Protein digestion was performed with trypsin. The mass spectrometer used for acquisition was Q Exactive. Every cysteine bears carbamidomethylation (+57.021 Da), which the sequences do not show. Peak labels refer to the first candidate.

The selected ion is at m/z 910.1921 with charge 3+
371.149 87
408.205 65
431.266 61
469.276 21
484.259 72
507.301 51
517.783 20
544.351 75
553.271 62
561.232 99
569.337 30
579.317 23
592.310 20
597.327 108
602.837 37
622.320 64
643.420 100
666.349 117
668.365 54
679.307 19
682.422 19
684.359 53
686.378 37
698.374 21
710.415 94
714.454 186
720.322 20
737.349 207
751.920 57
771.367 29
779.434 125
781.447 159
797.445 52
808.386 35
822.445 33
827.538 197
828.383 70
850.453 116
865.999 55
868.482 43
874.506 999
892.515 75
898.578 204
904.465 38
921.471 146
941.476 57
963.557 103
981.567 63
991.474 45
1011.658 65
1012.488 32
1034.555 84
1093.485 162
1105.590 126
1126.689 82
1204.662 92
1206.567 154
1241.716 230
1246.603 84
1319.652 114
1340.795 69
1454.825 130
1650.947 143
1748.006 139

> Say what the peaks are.
431.266 y4 | 544.351 y5 +I | 643.420 y6 +V | 714.454 y7 +A | 827.538 y8 +L | 898.578 y9 +A | 1011.658 y10 +L | 1126.689 y11 +D | 1241.716 y12 +D | 1340.795 y13 +V | 1454.825 y14 +N | 1650.947 y16 +PV | 1748.006 y17 +P | 874.506 y17++ | 684.359 b7 | 797.445 b8 +I | 981.567 b10 +LA | 865.999 y17-NH3++ | 666.349 b7-H2O | 779.434 b8-H2O | 892.515 b9-H2O | 963.557 b10-H2O | 597.327 int. PASDLI | 622.320 int. PPVNVD

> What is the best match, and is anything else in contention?
SLPASDLILAPPVNVDDLALAVINAVK (prob. 0.99)

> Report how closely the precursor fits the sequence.
Expected m/z 910.1880; deviation +4.5 ppm.

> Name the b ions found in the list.
b7, b8 and b10.